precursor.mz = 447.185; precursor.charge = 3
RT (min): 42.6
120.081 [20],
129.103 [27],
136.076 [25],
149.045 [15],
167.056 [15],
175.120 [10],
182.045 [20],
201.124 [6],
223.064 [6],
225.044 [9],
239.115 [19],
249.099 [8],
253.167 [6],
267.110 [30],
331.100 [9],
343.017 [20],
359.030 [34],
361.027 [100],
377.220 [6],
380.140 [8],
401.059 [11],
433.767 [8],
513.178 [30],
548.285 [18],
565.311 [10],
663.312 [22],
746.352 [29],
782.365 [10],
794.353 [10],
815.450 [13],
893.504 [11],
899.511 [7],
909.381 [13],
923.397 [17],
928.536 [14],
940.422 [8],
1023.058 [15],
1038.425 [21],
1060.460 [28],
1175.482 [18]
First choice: HEMDIRYDNM[Oxidation] [fairly high]
PTMs: oxidation on M10 | Formula: C54H82N16O20S2 | Cleavages seen: 4 of 9 | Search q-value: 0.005 | Protein match: Filamin-A (FLNA, P21333) | Protein positions: 1840-1849 | Organism: Homo sapiens | Order not fixed by the main ion series: H1-E2, M3-D4, I5-R6, Y7-D8, N9-M10
Peaks accounted for:
120.081 [20] <none>,
129.103 [27] <none>,
136.076 [25] <imm(Y)>,
149.045 [15] <none>,
167.056 [15] <none>,
175.120 [10] <none>,
182.045 [20] <none>,
201.124 [6] <none>,
223.064 [6] <none>,
225.044 [9] <none>,
239.115 [19] <a2>,
249.099 [8] <b2-H2O>,
253.167 [6] <none>,
267.110 [30] <b2>,
331.100 [9] <none>,
343.017 [20] <none>,
359.030 [34] <none>,
361.027 [100] <none>,
377.220 [6] <none>,
380.140 [8] <b3-H2O>,
401.059 [11] <none>,
433.767 [8] <none>,
513.178 [30] <b4>,
548.285 [18] <internal-DIRY>,
565.311 [10] <none>,
663.312 [22] <none>,
746.352 [29] <none>,
782.365 [10] <b6>,
794.353 [10] <none>,
815.450 [13] <none>,
893.504 [11] <none>,
899.511 [7] <none>,
909.381 [13] <none>,
923.397 [17] <none>,
928.536 [14] <none>,
940.422 [8] <none>,
1023.058 [15] <none>,
1038.425 [21] <none>,
1060.460 [28] <b8>,
1175.482 [18] <none>

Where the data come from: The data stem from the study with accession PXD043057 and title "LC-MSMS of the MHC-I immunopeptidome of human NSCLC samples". The sample analysed here came from Homo sapiens. Sample details: material: lung tumor tissue; clinical group: non-small cell lung carcinoma; extract: MHC class I immunoprecipitation (W6/32), eluted peptides. The samples were not digested with a protease. Spectra were acquired on orbitrap.